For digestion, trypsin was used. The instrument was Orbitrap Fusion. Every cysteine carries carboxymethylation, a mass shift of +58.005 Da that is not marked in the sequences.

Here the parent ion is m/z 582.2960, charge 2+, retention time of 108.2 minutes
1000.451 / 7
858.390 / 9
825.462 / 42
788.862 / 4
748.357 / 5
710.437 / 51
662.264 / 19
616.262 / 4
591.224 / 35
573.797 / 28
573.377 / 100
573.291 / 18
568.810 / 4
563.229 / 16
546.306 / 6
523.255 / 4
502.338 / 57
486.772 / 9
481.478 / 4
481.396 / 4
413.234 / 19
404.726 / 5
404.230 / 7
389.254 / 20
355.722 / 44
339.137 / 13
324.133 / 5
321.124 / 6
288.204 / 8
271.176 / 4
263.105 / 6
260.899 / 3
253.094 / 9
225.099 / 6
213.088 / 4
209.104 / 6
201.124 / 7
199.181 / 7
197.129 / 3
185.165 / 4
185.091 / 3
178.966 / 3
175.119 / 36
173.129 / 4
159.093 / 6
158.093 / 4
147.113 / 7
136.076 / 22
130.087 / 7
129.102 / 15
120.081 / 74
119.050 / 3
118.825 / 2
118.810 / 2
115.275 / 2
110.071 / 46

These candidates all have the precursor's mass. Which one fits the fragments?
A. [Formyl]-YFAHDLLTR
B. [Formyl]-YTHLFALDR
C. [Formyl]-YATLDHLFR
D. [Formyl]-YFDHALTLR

D.

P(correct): 90%
Peak labels: 175.119 = y1, 288.204 = y2, 389.254 = y3, 502.338 = y4, 573.377 = y5, 710.437 = y6, 355.722 = y6^2+, 825.462 = y7, 413.234 = y7^2+, 486.772 = y8^2+, 339.137 = b2, 591.224 = b4, 662.264 = b5, 158.093 = y1-NH3, 271.176 = y2-NH3, 404.230 = y7-H2O^2+, 404.726 = y7-NH3^2+, 321.124 = b2-H2O, 858.390 = b7-H2O, 563.229 = a4, 573.291 = parent-H2O^2+, 209.104 = int(HA), 225.099 = int(DH-CO), 253.094 = int(DH), 263.105 = int(FD), 324.133 = int(DHA), 110.071 = immonium H, 120.081 = immonium F, 136.076 = immonium Y